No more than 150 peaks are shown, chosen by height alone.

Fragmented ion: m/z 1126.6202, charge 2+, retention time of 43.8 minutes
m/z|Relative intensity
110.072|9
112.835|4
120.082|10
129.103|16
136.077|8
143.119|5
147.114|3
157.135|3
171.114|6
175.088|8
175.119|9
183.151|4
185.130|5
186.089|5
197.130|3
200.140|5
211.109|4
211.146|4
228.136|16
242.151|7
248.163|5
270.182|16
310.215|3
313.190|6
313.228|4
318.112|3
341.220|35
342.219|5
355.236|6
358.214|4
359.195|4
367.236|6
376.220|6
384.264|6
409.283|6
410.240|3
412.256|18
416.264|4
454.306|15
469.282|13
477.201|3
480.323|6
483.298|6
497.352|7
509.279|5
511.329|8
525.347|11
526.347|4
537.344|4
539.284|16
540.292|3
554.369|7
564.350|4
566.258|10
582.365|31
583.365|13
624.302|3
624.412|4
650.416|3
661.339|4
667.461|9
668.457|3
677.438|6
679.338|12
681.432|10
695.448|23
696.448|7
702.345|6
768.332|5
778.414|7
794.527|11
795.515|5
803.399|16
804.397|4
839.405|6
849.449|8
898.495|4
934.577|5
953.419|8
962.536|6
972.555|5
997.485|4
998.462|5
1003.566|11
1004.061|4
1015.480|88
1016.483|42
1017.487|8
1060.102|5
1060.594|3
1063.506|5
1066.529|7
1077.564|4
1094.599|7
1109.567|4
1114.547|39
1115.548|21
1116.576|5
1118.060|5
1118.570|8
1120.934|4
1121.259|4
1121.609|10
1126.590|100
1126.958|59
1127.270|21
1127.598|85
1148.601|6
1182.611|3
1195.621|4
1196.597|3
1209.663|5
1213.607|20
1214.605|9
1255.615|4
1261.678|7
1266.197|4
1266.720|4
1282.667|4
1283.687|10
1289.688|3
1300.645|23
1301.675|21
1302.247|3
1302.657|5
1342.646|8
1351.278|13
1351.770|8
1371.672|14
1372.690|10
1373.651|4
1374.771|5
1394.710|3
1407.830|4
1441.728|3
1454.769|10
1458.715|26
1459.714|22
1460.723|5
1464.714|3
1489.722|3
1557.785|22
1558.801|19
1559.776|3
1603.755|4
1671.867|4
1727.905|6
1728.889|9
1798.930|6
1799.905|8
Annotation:
  147.11 y1+
  248.16 y2+
  376.22 y3+
  539.28 y4+
  702.35 y5+
  803.40 y6+
  1015.48 y8+
  1114.55 y9+
  1213.61 y10+
  1300.65 y11+
  1371.67 y12+
  1458.72 y13+
  1557.79 y14+
  1727.91 y16+
  1798.93 y17+
  171.11 b2+
  270.18 b3+
  341.22 b4+
  454.31 b5+
  525.35 b6+
  582.37 b7+
  695.45 b8+
  794.53 b9+
  129.10 y1-H2O+
  358.21 y3-H2O+
  359.20 y3-NH3+
  998.46 y8-NH3+
  1195.62 y10-H2O+
  1196.60 y10-NH3+
  564.35 b7-H2O+
  677.44 b8-H2O+
  934.58 b11-H2O+
  143.12 a2+
  554.37 a7+
  157.14 int(AI-CO)
  185.13 int(AI)
  197.13 int(VP)
  242.15 int(IAG)
  313.19 int(AIAG)
  355.24 int(VAIA)
  477.20 int(PDTY)
  136.08 immonium Y
  526.35 b6+ M+1
  540.29 y4+ M+1
  583.37 b7+ M+1
  696.45 b8+ M+1
  804.40 y6+ M+1
  1016.48 y8+ M+1
  1017.49 y8+ M+2
  1115.55 y9+ M+1
  1214.61 y10+ M+1
  1459.71 y13+ M+1
  1460.72 y13+ M+2
  1558.80 y14+ M+1
Assignment: GLVAIAGIVSASVVPDTYYQTK
P(correct): 99%
PTMs: none; Formula: C103H166N24O32; Monoisotopic mass: 2251.2100 Da; Precursor mass error: +7.0 ppm; Intensity explained: 46%; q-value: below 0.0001; Source protein: Phosphoenolpyruvate synthase (DVU_1833, Q72B07); Position in protein: 1040-1061; Residues whose order the peaks leave open: G1-L2, P15-D16

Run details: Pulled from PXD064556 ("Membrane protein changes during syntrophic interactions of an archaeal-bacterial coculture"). Species listed for the study: Nitratidesulfovibrio vulgaris str. Hildenborough and Methanococcus maripaludis S2. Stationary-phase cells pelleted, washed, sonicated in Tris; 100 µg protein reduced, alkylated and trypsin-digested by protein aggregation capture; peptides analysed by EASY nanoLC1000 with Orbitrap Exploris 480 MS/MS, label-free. Conditions of this sample: material: whole cells; medium: CCMA medium, anaerobic, 37 °C; time: stationary phase. Digestion of the proteins employed trypsin. Fragmentation: HCD; instrument: Orbitrap Exploris 480.